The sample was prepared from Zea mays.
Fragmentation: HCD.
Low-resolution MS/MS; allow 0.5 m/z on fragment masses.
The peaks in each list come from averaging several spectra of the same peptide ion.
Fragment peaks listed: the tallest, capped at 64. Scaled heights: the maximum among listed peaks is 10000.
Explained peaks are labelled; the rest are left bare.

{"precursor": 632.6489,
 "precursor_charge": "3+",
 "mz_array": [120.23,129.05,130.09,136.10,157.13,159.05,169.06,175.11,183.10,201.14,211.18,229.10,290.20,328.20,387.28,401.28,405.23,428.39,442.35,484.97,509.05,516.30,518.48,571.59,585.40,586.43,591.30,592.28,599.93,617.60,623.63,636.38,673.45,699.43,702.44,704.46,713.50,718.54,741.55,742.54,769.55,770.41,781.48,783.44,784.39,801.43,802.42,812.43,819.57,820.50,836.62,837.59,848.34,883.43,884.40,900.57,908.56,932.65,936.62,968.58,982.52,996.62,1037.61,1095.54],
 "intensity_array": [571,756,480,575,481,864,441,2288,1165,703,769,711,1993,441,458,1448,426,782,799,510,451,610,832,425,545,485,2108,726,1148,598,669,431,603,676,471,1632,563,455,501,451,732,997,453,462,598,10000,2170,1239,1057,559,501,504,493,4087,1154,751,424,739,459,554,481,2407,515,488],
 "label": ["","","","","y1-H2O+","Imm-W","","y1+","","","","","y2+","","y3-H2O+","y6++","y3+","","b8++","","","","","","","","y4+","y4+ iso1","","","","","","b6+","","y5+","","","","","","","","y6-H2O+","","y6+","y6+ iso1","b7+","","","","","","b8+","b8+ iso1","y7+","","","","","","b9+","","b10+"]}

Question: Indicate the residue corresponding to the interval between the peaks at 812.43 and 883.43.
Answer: They sit 71.00 apart, and that matches alanine (A) (residue mass 71.04).

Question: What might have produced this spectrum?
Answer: IM[+15.9949]HDEGLALVPLWDDR - almost certain, 99%

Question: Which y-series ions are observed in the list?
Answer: y1, y2, y3, y4, y5, y6 and y7.

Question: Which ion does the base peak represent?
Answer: At m/z 801.43 the ion is y6+, which denotes the last 6 residues (PLWDDR), charge 1+.